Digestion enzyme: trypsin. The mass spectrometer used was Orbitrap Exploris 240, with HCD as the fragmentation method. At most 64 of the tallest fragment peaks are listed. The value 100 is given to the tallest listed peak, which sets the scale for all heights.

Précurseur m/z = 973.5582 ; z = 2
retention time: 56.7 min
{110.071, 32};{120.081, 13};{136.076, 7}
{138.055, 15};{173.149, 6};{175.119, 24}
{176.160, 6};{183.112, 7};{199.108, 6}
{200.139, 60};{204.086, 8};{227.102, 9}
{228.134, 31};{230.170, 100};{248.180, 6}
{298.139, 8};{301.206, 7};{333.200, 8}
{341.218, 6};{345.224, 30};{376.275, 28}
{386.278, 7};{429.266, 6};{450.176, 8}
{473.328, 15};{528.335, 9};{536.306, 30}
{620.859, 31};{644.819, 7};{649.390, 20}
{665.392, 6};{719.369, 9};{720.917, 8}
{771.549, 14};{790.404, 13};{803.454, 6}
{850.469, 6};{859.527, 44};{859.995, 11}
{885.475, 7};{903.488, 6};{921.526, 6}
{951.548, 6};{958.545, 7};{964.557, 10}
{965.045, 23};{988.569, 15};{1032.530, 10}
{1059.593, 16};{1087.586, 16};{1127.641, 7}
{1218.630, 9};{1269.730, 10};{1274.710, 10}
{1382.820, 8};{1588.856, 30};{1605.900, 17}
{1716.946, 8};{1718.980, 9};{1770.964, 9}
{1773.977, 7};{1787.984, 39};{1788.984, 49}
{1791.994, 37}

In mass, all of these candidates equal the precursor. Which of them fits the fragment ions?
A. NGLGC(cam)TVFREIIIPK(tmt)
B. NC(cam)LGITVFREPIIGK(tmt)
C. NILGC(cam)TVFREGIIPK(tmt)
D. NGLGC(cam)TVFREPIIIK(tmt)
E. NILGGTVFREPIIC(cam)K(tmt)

Candidate E. Matches (b and y ions) = 2 for A, 1 for B, 8 for C, 1 for D and 13 for E.

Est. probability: 0.99
Fragment assignments:
120.081  Imm-F
200.139  a2
228.134  b2
230.170  intact tag
341.218  b3
376.275  y1
536.306  y2
649.390  y3
803.454  y12^2
859.527  y5
859.995  y13^2
958.545  b9
964.557  parent-H2O^2
965.045  parent-NH3^2
988.569  y6
1059.593  a10
1087.586  b10
1127.641  y7-NH3
1274.710  y8-NH3
1588.856  y12-NH3
1605.900  y12
1718.980  y13